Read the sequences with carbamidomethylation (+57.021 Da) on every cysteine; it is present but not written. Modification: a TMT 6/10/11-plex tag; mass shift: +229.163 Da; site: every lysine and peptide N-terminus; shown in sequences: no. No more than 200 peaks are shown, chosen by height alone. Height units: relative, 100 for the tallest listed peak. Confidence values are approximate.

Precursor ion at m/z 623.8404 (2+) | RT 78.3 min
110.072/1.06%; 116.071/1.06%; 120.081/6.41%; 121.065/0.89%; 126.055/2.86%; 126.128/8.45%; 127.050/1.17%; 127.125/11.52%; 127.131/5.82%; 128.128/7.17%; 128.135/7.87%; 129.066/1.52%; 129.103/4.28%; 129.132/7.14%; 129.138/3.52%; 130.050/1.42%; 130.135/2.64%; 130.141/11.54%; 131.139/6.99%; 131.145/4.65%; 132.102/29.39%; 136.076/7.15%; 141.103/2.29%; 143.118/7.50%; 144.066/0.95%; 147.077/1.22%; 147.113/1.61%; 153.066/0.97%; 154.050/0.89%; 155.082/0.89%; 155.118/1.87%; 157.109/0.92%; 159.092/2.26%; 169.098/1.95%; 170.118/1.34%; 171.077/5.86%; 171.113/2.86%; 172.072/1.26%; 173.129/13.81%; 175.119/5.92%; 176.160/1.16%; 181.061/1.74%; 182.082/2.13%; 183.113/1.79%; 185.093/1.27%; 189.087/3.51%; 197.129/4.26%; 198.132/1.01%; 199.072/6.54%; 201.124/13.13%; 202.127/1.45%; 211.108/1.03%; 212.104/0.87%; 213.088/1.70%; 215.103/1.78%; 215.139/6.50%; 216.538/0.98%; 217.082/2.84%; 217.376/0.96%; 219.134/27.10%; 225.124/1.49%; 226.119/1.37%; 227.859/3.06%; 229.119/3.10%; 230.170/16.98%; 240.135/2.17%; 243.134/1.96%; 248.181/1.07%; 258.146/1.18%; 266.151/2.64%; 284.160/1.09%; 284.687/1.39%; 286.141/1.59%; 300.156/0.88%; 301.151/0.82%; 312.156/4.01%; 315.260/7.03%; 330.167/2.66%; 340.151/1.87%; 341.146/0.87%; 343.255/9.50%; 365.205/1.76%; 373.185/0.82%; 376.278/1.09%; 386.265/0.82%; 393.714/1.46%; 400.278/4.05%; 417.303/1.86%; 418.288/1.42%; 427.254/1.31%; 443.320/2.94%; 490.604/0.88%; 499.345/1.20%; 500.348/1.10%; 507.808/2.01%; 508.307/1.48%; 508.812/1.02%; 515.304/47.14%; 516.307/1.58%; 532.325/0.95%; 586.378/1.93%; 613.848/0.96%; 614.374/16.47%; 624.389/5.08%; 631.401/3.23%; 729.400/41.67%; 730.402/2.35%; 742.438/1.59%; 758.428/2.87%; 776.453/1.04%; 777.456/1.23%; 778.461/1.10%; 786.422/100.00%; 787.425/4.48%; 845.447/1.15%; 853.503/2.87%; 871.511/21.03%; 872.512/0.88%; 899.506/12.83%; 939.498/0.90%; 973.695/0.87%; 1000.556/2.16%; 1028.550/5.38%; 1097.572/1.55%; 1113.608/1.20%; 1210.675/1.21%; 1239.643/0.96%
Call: IGDVDGIESL (0.99)
Formula: C51[13C]4H92N11[15N]O20; Calculated mass: 1245.6655 Da; Bond coverage: 9 of 9; Termini: one end was not made by the enzyme
Labelled peaks: 132.102: y1, 219.134: y2, 343.255: b1, 400.278: b2, 515.304: b3, 614.374: b4, 729.400: b5, 786.422: b6, 899.506: b7, 1028.550: b8, 201.124: y2-H2O, 330.167: y3-H2O, 1097.572: b9-H2O, 315.260: a1, 586.378: a4, 758.428: a6, 871.511: a7, 1000.556: a8, 143.118: int. GI-CO, 171.113: int. GI, 189.087: int. ES-CO, 199.072: int. ES-H2O, 215.103: int. DV, 215.139: int. IE-CO, 217.082: int. ES, 225.124: int. IE-H2O, 243.134: int. IE, 286.141: int. DGI, 300.156: int. GIE, 230.170: intact tag, 126.128: tag reporter, 127.125: tag reporter, 127.131: tag reporter, 128.128: tag reporter, 128.135: tag reporter, 129.132: tag reporter, 129.138: tag reporter, 130.135: tag reporter, 130.141: tag reporter, 131.139: tag reporter, 131.145: tag reporter, 202.127: y2-H2O iso1, 516.307: b3 iso1, 730.402: b5 iso1, 787.425: b6 iso1, 872.512: a7 iso1

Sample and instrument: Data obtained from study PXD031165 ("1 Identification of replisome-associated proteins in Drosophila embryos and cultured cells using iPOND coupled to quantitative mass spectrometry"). The sample is from Drosophila melanogaster. Sample conditions: extract: iPOND streptavidin pull-down of EdU-labelled nascent chromatin; multiplexed conditions: EdU pulse and thymidine chase replicates. The proteins underwent trypsin digestion. Fragmented using HCD.